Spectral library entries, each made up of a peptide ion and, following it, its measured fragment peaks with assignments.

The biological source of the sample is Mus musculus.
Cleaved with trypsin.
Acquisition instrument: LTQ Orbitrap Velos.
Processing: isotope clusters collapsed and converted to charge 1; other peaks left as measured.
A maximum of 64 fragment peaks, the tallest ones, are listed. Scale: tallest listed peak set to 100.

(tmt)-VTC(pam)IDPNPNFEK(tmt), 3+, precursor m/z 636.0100
(120.0805,9) (Imm-F)
(140.1076,10)
(157.1338,100)
(167.0809,14)
(184.1088,10)
(191.1198,5)
(212.1037,34)
(229.1188,5)
(230.1709,29) (intact tag)
(242.2236,4)
(286.1790,15)
(304.2194,6)
(306.6988,5)
(312.6692,8)
(314.1724,13)
(318.9867,5)
(329.2383,8) (b1+)
(330.2662,5)
(331.2437,4)
(376.2766,24) (y1+)
(402.5721,4)
(417.9147,5)
(423.7285,7) (y5-NH3++)
(430.2870,10) (b2+)
(432.2465,33) (y5++)
(487.3107,8) (y2-H2O+)
(499.3094,5)
(505.3193,25) (y2+)
(546.5327,4)
(572.8389,5)
(576.3495,21)
(586.3687,6)
(604.3339,26) (b3+)
(652.3885,32) (y3+)
(681.4532,5)
(681.9315,14)
(689.4258,10) (a4+)
(712.1897,5)
(716.4318,7)
(717.4200,16) (b4+)
(727.4041,18)
(737.4165,9)
(737.8470,5)
(746.4554,16)
(749.4193,8)
(766.4264,13) (y4+)
(810.3552,5)
(832.4475,94) (b5+)
(846.4691,8)
(851.5082,6)
(863.4874,49) (y5+)
(899.5450,11)
(908.5544,4)
(988.4804,10)
(1004.6032,34)
(1043.5410,25) (b7+)
(1207.8733,4)
(1269.7701,23)
(1271.7094,23)
(1590.9799,29)
(1720.0148,45)
(1808.8765,14)
(1820.8523,5)
(1875.6982,5)
Confidence: 0.99

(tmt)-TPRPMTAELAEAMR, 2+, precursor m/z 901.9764
(104.0531,1) (Imm-M)
(112.0878,1) (Imm-R-NH3)
(115.0863,1)
(116.0715,1)
(158.0929,2) (y1-NH3+)
(175.1201,12) (y1+)
(176.1615,1)
(201.0877,1)
(237.1347,1)
(289.1361,3) (y2-NH3+)
(303.2252,3) (a1+)
(331.2205,8) (b1+)
(360.1696,2) (y3-NH3+)
(377.1996,9) (y3+)
(542.3573,2)
(543.3005,1)
(557.3093,2) (b8++)
(567.3419,1) (b3-NH3+)
(584.3729,3) (b3+)
(690.3626,5) (y6+)
(749.4081,5) (b12++)
(749.8994,3)
(812.5035,1)
(814.9296,2) (b13++)
(822.9187,1)
(884.9625,2)
(890.4615,1) (y8+)
(1096.5742,1) (b8-NH3+)
(1113.5979,2) (b8+)
(1219.5887,13) (y11+)
(1226.6892,2) (b9+)
(1297.7217,3) (b10+)
(1398.8010,2)
(1399.7596,1)
(1426.7313,2)
(1426.7657,5) (b11+)
(1427.7505,2)
(1455.7218,4) (y13-NH3+)
(1472.7502,4) (y13+)
(1600.8746,2)
(1601.8523,2)
(1628.8339,6) (b13+)
(1630.8038,1)
(1645.8687,2)
(1646.8505,3)
(1741.9062,7)
(1758.9341,20)
(1785.9349,38)
(1789.9137,1)
(1802.9586,100) (parent+)
Confidence: 0.99

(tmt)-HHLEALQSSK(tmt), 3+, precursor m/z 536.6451
(101.0709,8) (Imm-Q)
(110.0712,20) (Imm-H)
(136.0744,3)
(157.1346,4)
(173.0927,6)
(223.7425,2)
(230.1690,10) (intact tag)
(238.6508,3)
(242.1510,4) (internal LQ)
(295.1924,9)
(299.0614,18)
(314.1711,5) (internal LEA)
(316.7650,2)
(359.7137,5)
(367.2302,15) (b1+)
(373.2054,3)
(376.2774,14) (y1+)
(382.1741,3)
(390.7480,18)
(391.8850,13)
(395.2312,8)
(400.2238,4) (b5-H2O++)
(400.9568,3)
(408.7293,6)
(415.0371,10)
(447.3048,3)
(451.7727,9)
(463.3081,33) (y2+)
(474.2867,11)
(489.2798,3)
(503.1066,3)
(504.2878,44) (b2+)
(529.6165,7)
(530.6451,3) (parent-H2O+++)
(545.2386,3)
(549.3243,3)
(550.3407,92) (y3+)
(589.3636,2)
(617.3727,20) (b3+)
(642.3808,3)
(660.3873,12) (y4-H2O+)
(661.3718,19) (y4-NH3+)
(664.8553,2)
(667.0693,3)
(678.3998,66) (y4+)
(699.7798,4)
(718.2286,3)
(730.4368,3)
(746.4155,59) (b4+)
(766.7933,3)
(791.4841,11) (y5+)
(792.5007,4)
(794.2300,4)
(817.4526,100) (b5+)
(862.5269,7) (y6+)
(930.5337,29) (b6+)
(991.5503,5)
(1058.5974,7) (b7+)
(1070.6553,16)
(1074.9218,3)
(1260.8070,5)
(1590.9075,4)
(1604.8417,8)
(1607.9432,4)
Confidence: 0.99

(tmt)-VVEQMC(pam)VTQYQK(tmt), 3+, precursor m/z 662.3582
(101.0711,14) (Imm-Q)
(104.0531,17) (Imm-M)
(119.0818,7)
(136.0760,13) (Imm-Y)
(147.0591,55)
(195.0766,3)
(201.0699,7)
(201.1237,5) (internal VT)
(212.1039,3) (internal TQ-H2O)
(230.1142,18) (internal TQ)
(230.1708,12) (intact tag)
(246.1277,6) (internal C(pam)V-CO)
(247.1090,3)
(248.1810,3)
(252.6716,2) (y2++)
(264.1345,2) (internal QY-CO)
(274.1219,3) (internal C(pam)V)
(279.1786,2)
(292.1281,3) (internal QY)
(312.1031,3)
(329.1294,3)
(329.2398,6) (b1+)
(353.2109,3)
(357.1594,7) (internal C(pam)VT-H2O)
(375.1698,5) (internal C(pam)VT)
(376.2771,48) (y1+)
(393.1805,2) (internal TQY)
(409.7166,2)
(425.7220,3)
(428.3083,17) (b2+)
(448.7571,2) (y5++)
(463.2217,2)
(487.3087,12) (y2-NH3+)
(504.3359,74) (y2+)
(557.3514,33) (b3+)
(574.3777,5)
(595.3201,3)
(650.3770,2) (y3-NH3+)
(657.4167,4) (a4+)
(667.4000,100) (y3+)
(685.4109,84) (b4+)
(761.4659,9)
(777.4473,7) (y4-H2O+)
(778.4327,16) (y4-NH3+)
(788.4597,8) (a5+)
(795.4590,35) (y4+)
(816.4508,98) (b5+)
(835.4607,4)
(861.4564,2)
(868.4491,4)
(879.4833,9) (y5-NH3+)
(885.4733,63)
(896.5075,60) (y5+)
(962.5068,13) (a6+)
(984.5405,9)
(990.4971,46) (b6+)
(995.5729,11) (y6+)
(1061.5673,3) (a7+)
(1089.5660,19) (b7+)
(1169.6267,4) (y7+)
(1172.6017,7) (b8-H2O+)
(1190.6169,16) (b8+)
(1318.6674,3) (b9+)
(1481.7347,2) (b10+)
Confidence: 0.99